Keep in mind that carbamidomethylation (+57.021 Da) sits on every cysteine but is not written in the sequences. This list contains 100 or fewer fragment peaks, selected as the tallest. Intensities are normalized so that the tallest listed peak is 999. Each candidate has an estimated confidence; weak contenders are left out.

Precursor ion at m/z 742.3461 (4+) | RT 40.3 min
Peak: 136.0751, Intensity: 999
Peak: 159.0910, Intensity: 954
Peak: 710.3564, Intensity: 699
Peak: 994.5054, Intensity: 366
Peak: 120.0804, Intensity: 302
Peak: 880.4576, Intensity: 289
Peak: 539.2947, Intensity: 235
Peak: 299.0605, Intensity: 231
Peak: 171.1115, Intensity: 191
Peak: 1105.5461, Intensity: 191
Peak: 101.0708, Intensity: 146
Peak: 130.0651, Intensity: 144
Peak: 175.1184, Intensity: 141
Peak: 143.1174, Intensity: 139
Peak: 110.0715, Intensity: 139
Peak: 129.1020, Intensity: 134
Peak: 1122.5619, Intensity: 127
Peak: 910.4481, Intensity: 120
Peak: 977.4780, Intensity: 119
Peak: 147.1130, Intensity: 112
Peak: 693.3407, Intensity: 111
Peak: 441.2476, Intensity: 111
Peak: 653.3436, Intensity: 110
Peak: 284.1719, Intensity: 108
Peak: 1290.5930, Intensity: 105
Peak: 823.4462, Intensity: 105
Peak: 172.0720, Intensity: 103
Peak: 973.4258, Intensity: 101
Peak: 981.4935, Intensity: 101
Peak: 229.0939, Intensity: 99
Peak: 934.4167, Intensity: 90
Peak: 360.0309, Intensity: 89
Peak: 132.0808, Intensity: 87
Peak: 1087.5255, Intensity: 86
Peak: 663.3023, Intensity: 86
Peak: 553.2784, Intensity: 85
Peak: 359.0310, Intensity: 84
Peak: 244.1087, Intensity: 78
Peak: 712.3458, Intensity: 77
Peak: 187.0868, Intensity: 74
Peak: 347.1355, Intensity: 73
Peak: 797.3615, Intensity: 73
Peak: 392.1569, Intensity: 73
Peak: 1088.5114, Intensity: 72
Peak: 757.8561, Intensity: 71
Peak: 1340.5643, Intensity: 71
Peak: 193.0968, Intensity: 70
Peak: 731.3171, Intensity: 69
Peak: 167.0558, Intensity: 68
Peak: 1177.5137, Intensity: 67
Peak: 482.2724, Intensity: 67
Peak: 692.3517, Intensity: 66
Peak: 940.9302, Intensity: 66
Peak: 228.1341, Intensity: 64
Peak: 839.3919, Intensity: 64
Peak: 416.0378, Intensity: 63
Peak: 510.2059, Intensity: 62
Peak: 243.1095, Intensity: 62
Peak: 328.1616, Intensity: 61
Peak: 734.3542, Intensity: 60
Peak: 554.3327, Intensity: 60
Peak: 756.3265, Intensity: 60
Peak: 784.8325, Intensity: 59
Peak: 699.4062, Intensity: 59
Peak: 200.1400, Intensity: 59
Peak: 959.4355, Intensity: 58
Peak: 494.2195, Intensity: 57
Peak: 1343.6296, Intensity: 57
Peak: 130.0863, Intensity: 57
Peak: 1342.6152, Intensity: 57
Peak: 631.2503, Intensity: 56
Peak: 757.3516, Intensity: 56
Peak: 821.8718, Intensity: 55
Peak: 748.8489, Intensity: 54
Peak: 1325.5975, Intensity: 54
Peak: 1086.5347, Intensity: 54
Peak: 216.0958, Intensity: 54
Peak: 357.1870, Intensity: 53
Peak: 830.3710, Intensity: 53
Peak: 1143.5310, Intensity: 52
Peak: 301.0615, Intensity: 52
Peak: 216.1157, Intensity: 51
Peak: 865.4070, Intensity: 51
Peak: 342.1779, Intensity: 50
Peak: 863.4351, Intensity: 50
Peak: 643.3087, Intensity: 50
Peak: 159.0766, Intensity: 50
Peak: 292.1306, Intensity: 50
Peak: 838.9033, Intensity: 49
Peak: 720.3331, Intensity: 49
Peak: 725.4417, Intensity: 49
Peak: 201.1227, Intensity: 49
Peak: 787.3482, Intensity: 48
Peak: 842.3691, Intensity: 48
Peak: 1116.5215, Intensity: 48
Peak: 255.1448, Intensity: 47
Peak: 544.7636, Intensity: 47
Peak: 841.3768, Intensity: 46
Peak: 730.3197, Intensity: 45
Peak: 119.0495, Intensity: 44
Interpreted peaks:
imm Q 101.0708
imm H 110.0715
imm F 120.0804
y1-H2O+ 129.1020
y1-NH3+ 130.0863
imm Y 136.0751
a2+ 143.1174
y1+ 147.1130
imm W 159.0910
b2+ 171.1115
int GN 172.0720
int SQ 216.0958
int GIG 228.1341
int GNG 229.0939
int QN 243.1095
int GW 244.1087
y2+ 284.1719
int QY 292.1306
int NGIG 342.1779
b3+ 357.1870
int YGNG 392.1569
y4+ 482.2724
b8++ 494.2195
y5+ 539.2947
y11-NH3++ 553.2784
y12++ 643.3087
y6+ 653.3436
y13-NH3++ 663.3023
y7-H2O+ 692.3517
y7-NH3+ 693.3407
y7+ 710.3564
y14-NH3++ 720.3331
y15-NH3++ 748.8489
y15++ 757.3516
y15++ M+1 757.8561
y8+ 823.4462
y16-NH3++ 830.3710
y16++ 838.9033
b15++ 841.3768
y9-NH3+ 863.4351
y9+ 880.4576
y18++ 940.9302
y10-NH3+ 977.4780
y10+ 994.5054
y11-NH3+ 1105.5461
y21++ 1116.5215
y11+ 1122.5619
b10+ 1143.5310
b11+ 1290.5930
y13-NH3+ 1325.5975
Interpretation: LGWSQYHDVGFYGNGYQNGIGNGPTHK
ID confidence: 0.99
Modified residues: none
Chemical formula: C134H184N38O40
Precursor mass error: +0.7 ppm
Matched intensity: 67%
Cleavages seen: 19 of 26
Order taken from the database: L1-G2, S4-Y6, H7-D8, G13-G15, P24-T25

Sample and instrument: Proteins were subjected to digestion with trypsin. For these measurements the instrument was Q Exactive HF-X.